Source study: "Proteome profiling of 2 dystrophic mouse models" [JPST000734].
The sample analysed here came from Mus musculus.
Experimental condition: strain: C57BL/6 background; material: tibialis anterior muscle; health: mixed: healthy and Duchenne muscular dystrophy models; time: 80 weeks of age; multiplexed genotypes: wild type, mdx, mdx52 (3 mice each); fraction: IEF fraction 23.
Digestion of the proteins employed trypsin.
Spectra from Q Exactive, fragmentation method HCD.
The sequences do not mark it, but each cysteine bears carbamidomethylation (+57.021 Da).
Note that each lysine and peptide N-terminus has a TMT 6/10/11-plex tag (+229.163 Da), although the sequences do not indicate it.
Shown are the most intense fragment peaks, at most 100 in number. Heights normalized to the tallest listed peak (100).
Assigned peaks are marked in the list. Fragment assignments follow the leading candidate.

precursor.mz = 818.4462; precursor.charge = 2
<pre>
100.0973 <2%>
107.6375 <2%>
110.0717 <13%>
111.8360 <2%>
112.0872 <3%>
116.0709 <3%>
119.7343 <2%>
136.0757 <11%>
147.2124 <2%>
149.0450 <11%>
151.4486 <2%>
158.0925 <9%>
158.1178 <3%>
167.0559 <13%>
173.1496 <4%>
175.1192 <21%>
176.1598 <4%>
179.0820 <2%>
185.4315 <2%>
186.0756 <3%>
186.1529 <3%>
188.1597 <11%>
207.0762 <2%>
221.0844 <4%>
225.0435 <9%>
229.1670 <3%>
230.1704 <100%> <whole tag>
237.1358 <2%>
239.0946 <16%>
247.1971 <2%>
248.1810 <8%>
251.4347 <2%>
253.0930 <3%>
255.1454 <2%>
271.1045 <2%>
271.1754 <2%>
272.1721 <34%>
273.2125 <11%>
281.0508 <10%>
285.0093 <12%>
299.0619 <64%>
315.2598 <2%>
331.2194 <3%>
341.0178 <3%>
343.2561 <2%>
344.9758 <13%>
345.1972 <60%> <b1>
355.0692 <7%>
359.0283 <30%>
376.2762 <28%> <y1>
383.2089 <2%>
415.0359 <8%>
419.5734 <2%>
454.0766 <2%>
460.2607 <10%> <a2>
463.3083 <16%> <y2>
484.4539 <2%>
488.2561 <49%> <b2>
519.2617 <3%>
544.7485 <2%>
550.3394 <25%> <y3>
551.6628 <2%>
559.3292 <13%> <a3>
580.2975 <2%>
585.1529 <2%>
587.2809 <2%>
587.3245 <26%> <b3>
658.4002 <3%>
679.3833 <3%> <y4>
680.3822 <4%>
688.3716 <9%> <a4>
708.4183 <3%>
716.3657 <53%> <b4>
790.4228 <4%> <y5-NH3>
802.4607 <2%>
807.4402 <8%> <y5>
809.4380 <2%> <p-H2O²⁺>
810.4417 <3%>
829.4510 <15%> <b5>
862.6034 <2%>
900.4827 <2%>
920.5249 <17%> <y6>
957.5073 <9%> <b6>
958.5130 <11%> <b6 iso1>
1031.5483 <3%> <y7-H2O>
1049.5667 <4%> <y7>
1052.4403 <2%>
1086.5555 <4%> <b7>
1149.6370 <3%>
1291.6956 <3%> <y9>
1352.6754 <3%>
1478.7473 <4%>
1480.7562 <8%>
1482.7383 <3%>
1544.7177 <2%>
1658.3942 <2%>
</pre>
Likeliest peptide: DE(me)VEIQESSK (prob. 0.90)
Chemical formula: C64[13C]8H120N14[15N]2O26 | Calculated mass: 1634.8769 Da | Matched intensity: 51% | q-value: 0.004 | Measured neutral mass: 1634.878 Da | Order taken from the database: none